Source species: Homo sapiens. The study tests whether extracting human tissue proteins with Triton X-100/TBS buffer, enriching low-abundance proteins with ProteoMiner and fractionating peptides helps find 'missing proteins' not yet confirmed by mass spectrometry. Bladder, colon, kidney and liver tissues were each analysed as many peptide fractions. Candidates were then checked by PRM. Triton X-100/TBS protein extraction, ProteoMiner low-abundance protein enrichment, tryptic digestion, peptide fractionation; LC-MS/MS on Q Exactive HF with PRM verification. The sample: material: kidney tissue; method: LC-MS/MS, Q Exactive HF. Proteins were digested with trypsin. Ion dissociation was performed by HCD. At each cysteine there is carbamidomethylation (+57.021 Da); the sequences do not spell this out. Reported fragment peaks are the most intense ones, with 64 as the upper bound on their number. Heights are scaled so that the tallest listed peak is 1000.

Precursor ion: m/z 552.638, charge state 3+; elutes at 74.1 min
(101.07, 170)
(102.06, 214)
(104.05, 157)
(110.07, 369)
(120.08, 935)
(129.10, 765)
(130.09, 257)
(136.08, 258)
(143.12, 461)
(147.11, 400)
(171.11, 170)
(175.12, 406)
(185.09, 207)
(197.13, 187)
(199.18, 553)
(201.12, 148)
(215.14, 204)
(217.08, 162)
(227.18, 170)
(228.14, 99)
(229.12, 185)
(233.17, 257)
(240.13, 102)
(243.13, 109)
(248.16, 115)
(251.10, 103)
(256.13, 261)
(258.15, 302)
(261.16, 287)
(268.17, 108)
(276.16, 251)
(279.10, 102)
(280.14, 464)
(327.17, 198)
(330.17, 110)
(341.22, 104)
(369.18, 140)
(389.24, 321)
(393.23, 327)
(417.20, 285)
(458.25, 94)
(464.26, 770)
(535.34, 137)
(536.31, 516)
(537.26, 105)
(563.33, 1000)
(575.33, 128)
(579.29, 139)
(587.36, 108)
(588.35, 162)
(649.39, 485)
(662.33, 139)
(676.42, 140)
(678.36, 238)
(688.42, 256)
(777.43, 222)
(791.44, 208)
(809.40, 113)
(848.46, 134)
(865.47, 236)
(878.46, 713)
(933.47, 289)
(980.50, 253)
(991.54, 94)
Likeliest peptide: AAHIAVLDSELFLEK, probability 0.80; or AAHIAVLDSEIFLEK, probability 0.15
Leucine and isoleucine cannot be told apart here.
Peak identities (first sequence):
147.11	y1
276.16	y2
389.24	y3
536.31	y4
649.39	y5
865.47	y7
980.50	y8
280.14	b3
393.23	b4
464.26	b5
563.33	b6
676.42	b7
791.44	b8
129.10	y1-H2O
130.09	y1-NH3
258.15	y2-H2O
535.34	a6
143.12	AV-CO internal
171.11	AV internal
201.12	LD-CO internal
215.14	EL-CO internal
217.08	SE internal
229.12	LD internal
233.17	LF-CO internal
243.13	EL internal
261.16	LF internal
330.17	SEL internal
102.06	imm. E
110.07	imm. H
120.08	imm. F